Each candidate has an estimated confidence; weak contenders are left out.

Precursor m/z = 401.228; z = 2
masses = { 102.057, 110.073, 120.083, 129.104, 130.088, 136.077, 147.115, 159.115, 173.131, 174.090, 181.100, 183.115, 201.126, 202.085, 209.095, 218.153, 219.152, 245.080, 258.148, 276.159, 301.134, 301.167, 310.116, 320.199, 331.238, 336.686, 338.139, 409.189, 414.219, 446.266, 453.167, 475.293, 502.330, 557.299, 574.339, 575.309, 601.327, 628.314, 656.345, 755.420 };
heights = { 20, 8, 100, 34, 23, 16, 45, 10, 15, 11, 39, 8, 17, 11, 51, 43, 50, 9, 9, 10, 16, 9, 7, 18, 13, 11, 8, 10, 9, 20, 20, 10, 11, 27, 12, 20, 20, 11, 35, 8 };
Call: VTPLDEK
Estimated confidence: 90%
Other contenders: none close
PTMs: none | Formula: C35H60N8O13 | Monoisotopic mass: 800.4280 Da | Intensity explained: 26% | Cleavages seen: 3 of 6 | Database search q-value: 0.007 | Measured neutral mass: 800.441 Da
Peaks accounted for:
147.12  y1
276.16  y2
601.33  y5
301.17  y5++
201.13  b2
129.10  y1-H2O
130.09  y1-NH3
258.15  y2-H2O
183.12  b2-H2O
173.13  a2
102.06  E immonium

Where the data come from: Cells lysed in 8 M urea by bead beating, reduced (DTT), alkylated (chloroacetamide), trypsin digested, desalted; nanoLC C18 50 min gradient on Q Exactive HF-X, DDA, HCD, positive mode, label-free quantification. Experimental condition: material: bacterial cells; medium: meat simulation medium; time: exponential growth phase. enzyme=trypsin. Setup: Q Exactive HF-X, HCD.